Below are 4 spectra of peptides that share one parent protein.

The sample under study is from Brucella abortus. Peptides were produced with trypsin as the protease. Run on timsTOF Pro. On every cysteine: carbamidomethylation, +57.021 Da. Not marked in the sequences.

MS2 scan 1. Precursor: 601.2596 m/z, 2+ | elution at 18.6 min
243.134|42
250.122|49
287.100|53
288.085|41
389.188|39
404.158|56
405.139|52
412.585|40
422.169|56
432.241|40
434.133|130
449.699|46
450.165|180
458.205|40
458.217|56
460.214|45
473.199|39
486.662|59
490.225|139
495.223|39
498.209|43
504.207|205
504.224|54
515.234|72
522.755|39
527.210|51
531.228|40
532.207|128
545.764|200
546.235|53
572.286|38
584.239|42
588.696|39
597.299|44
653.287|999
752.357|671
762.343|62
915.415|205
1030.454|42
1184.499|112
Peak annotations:
ion	m/z
y(4)	490.225
y(5)	653.287
y(6)	752.357
y(7)	915.415
y(7)²⁺	458.217
y(8)²⁺	515.234
b(3)	287.100
b(4)	450.165
y(4)-NH3	473.199
y(7)-NH3²⁺	449.699
b(5)-H2O	531.228
b(5)-NH3	532.207
a(4)	422.169
Top candidate: DGNYVYEGER - 99%

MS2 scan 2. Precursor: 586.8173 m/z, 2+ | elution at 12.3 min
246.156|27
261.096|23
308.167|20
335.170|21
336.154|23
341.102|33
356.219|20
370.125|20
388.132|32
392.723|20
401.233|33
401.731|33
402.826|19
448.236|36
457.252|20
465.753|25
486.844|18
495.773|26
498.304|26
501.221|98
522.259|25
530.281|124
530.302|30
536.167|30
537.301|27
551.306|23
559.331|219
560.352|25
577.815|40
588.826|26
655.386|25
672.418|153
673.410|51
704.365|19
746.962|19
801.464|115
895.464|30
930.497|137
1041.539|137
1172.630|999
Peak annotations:
ion	m/z
y(2)	246.156
y(5)	559.331
y(6)	672.418
y(7)	801.464
y(7)²⁺	401.233
y(8)	930.497
y(8)²⁺	465.753
y(9)²⁺	530.281
b(4)	501.221
y(6)-NH3	655.386
y(7)-NH3²⁺	392.723
y(9)-H2O	1041.539
prec-H2O²⁺	577.815
prec	1172.630
internal EEE-H2O	370.125
internal EEE	388.132
y(7)²⁺ M+1	401.731
Top candidate: IEEELGKQAR - 99%

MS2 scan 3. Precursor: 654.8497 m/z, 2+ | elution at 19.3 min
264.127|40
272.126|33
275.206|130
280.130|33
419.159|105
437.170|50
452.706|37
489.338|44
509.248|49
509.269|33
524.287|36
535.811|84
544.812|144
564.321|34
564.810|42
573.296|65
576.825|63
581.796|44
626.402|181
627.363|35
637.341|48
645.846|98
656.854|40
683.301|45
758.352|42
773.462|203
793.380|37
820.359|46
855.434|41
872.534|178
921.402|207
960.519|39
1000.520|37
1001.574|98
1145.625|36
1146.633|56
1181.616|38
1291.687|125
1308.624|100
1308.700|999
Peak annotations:
ion	m/z
y(2)	275.206
y(4)	489.338
y(5)	626.402
y(6)	773.462
y(7)	872.534
y(8)	1001.574
y(9)²⁺	544.812
y(10)	1145.625
b(4)	437.170
b(6)	683.301
b(7)	820.359
b(8)	921.402
b(10)²⁺	581.796
y(10)-NH3²⁺	564.810
b(4)-H2O	419.159
a(3)	280.130
prec-H2O²⁺	645.846
Top candidate: YGSEVFHTLKK - 99%

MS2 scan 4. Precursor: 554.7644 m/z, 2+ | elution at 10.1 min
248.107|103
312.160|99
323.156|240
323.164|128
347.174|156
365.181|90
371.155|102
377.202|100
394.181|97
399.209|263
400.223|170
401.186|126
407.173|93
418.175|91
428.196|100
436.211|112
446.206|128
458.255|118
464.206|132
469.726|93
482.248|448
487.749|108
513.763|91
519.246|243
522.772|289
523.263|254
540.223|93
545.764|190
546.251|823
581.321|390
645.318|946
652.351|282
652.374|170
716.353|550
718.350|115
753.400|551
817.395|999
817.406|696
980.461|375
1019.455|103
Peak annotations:
ion	m/z
y(3)	399.209
y(4)	546.251
y(5)	645.318
y(5)²⁺	323.164
y(6)	716.353
y(7)	817.395
y(8)	980.461
y(9)²⁺	519.246
b(5)	464.206
y(4)-CH4SO	482.248
y(6)-CH4SO	652.351
y(7)-CH4SO	753.400
y(9)-H2O	1019.455
b(5)-H2O	446.206
prec-H2O²⁺	545.764
Top candidate: AGYTAVM[Oxidation]SHR - 99%

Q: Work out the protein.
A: Enolase (eno, Q57D07).

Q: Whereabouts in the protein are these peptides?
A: YGSEVFHTLKK (180-190), DGNYVYEGER (250-259), AGYTAVMSHR (356-365), IEEELGKQAR (406-415).

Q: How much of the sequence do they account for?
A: 41/425 residues (10%).